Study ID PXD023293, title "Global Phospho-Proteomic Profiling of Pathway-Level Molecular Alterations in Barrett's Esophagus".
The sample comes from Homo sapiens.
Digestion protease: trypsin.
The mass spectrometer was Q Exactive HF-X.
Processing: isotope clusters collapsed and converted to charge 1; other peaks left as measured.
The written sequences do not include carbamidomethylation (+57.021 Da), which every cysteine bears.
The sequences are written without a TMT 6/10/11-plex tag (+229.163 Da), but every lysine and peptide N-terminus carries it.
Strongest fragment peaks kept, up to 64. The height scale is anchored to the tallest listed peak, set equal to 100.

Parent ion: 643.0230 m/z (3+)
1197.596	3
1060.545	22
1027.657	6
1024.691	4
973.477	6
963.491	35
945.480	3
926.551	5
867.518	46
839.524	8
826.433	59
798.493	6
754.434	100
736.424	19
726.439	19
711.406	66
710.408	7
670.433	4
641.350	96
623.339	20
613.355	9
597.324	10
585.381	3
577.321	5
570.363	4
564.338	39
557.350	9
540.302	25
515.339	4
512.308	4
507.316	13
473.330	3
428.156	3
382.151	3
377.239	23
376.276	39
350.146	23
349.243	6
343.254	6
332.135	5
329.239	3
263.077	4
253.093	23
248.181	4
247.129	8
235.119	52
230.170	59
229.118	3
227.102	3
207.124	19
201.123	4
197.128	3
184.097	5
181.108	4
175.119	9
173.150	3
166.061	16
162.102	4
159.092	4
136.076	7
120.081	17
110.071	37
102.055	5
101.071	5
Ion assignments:
- 376.28: y1+ +K
- 507.32: y2+ +M
- 564.34: y3+ +G
- 711.41: y4+ +F
- 826.43: y5+ +D
- 963.49: y6+ +H
- 1060.55: y7+ +P
- 377.24: b1+ +F
- 540.30: b2+ +Y
- 641.35: b3+ +T
- 754.43: b4+ +L
- 867.52: b5+ +I
- 945.48: y6-H2O+
- 623.34: b3-H2O+
- 736.42: b4-H2O+
- 349.24: a1+
- 512.31: a2+
- 613.36: a3+
- 726.44: a4+
- 839.52: a5+
- 207.12: internal-PH-CO
- 235.12: internal-PH
- 253.09: internal-HD
- 350.15: internal-PHD
- 110.07: H immonium
- 120.08: F immonium
- 136.08: Y immonium
- 230.17: whole tag
Likeliest peptide: FYTLIPHDFGMK
Certainty: high
Alternatives: none in contention
Modified residues: only the fixed ones | Formula: C87[13C]8H141N17[15N]2O21S | Matched intensity: 83% | Bond coverage: 11 of 11 | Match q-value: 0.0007 | Protein: Poly [ADP-ribose] polymerase 1 (PARP1, P09874) | Organism: Homo sapiens | Precursor neutral mass: 1926.047 Da | Stretches of unproven order: none